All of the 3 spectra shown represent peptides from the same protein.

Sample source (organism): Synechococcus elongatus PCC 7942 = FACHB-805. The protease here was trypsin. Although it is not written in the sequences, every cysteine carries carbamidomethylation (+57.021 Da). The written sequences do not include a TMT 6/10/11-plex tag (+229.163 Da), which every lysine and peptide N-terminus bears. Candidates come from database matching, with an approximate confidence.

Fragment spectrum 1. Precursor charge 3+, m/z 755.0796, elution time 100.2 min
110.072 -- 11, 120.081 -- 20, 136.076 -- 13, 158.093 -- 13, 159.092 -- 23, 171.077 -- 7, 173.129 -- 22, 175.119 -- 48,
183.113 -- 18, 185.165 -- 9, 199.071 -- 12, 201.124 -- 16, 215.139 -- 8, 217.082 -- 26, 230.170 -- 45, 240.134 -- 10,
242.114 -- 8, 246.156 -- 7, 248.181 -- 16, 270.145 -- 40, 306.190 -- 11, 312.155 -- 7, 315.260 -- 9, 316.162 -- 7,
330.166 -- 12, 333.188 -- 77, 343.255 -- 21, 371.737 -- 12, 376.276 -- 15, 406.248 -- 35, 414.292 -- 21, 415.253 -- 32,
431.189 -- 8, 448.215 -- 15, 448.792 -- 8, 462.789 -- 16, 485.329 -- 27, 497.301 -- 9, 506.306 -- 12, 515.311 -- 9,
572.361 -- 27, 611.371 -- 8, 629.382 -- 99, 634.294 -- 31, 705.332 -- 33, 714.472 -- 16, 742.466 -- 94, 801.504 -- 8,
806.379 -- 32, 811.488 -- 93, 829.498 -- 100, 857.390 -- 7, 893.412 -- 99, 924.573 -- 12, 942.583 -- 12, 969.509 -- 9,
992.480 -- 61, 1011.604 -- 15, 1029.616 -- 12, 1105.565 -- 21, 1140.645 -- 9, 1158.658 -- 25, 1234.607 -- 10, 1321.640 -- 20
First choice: IAASGLSISELVSTAWDSAR (99%)
Labelled peaks:
- 158.09: y1-17
- 159.09: imm(W)
- 173.13: int. LS-28
- 175.12: y1
- 183.11: int. LS-18
- 199.07: int. SE-18
- 201.12: int. LS
- 217.08: int. SE
- 230.17: tag ion
- 246.16: y2
- 312.16: int. ISE-18
- 315.26: a1
- 316.16: y3-17
- 330.17: int. ISE
- 333.19: y3
- 343.26: b1
- 414.29: b2
- 431.19: y4-17
- 448.22: y4
- 485.33: b3
- 572.36: b4
- 611.37: b5-18
- 629.38: b5
- 634.29: y5
- 705.33: y6
- 714.47: a6
- 742.47: b6
- 801.50: a7
- 806.38: y7
- 811.49: b7-18
- 829.50: b7
- 893.41: y8
- 924.57: b8-18
- 942.58: b8
- 992.48: y9
- 1011.60: b9-18
- 1029.62: b9
- 1105.57: y10
- 1140.65: b10-18
- 1158.66: b10
- 1234.61: y11
- 1321.64: y12

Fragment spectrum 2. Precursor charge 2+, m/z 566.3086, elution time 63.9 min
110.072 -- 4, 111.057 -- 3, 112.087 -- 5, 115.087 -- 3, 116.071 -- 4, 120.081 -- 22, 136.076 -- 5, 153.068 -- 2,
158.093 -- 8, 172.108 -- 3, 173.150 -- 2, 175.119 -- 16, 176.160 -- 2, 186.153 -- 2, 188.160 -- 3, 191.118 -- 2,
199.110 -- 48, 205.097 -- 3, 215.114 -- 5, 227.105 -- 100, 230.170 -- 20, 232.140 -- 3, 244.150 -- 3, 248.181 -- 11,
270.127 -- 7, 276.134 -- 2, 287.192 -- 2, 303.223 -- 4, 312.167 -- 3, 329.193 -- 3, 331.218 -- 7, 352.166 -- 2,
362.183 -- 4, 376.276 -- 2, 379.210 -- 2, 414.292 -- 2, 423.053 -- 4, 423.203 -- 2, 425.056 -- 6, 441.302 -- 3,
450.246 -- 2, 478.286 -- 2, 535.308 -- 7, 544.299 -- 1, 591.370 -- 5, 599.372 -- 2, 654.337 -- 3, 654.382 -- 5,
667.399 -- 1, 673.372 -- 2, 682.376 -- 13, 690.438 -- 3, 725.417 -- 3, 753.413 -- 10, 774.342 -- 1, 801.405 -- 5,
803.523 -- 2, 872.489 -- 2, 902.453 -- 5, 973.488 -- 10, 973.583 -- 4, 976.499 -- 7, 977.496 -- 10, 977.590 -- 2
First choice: TFGFAFGR (99%)
Labelled peaks:
- 112.09: imm(R-17)
- 120.08: imm(F)
- 158.09: y1-17
- 175.12: y1
- 215.11: y2-17
- 230.17: tag ion
- 232.14: y2
- 276.13: int. GFA
- 303.22: a1
- 331.22: b1
- 352.17: int. FGF
- 362.18: y3-17
- 379.21: y3
- 423.20: int. FGFA
- 450.25: y4
- 478.29: b2
- 535.31: b3
- 654.34: y6
- 654.38: a4
- 682.38: b4
- 725.42: a5
- 753.41: b5
- 801.41: y7
Looks chimeric with: TLFVIPGR/2 at m/z 566.36, with y3 329.19, b3 591.37, b4 690.44, b5 803.52

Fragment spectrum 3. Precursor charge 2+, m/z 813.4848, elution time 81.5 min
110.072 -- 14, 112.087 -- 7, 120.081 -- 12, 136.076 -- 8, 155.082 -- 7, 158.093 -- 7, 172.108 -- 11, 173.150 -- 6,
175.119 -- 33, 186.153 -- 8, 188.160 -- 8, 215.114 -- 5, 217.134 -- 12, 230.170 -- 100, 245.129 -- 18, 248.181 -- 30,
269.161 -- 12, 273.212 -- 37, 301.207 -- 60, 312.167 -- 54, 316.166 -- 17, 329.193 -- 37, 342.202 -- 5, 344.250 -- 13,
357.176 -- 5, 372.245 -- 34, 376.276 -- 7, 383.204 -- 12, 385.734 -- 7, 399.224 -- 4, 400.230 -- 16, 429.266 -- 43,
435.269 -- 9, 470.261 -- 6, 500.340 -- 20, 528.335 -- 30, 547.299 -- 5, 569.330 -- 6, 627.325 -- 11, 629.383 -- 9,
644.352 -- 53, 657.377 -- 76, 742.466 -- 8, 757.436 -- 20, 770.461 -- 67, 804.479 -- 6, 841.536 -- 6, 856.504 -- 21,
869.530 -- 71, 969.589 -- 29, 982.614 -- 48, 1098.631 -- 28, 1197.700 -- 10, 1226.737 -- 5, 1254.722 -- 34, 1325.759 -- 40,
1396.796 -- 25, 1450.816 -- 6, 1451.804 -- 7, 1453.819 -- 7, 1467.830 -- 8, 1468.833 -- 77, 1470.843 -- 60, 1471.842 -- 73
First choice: AAGVEIVLPFAPGR (99%)
Labelled peaks:
- 112.09: imm(R-17)
- 120.08: imm(F)
- 155.08: int. PG
- 158.09: y1-17
- 175.12: y1
- 215.11: y2-17
- 217.13: int. PF-28
- 230.17: tag ion
- 245.13: int. PF
- 273.21: a1
- 301.21: b1
- 312.17: y3-17
- 316.17: int. PFA
- 329.19: y3
- 342.20: int. VEI
- 344.25: a2
- 357.18: int. AGVE
- 372.25: b2
- 383.20: y4-17
- 399.22: int. GVEI
- 400.23: y4
- 429.27: b3
- 500.34: a4
- 528.34: b4
- 547.30: y5
- 627.33: y6-17
- 629.38: a5
- 644.35: y6
- 657.38: b5
- 742.47: a6
- 757.44: y7
- 770.46: b6
- 804.48: p-18^2
- 841.54: a7
- 856.50: y8
- 869.53: b7
- 969.59: y9
- 982.61: b8
- 1098.63: y10
- 1197.70: y11
- 1226.74: b10
- 1254.72: y12
- 1325.76: y13

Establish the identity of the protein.
Catalase-peroxidase (katG, Q31MN3).

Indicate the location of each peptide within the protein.
TFGFAFGR (167-174), IAASGLSISELVSTAWDSAR (452-471), AAGVEIVLPFAPGR (539-552).

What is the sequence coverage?
Coverage: 42 of 720 residues, 6%.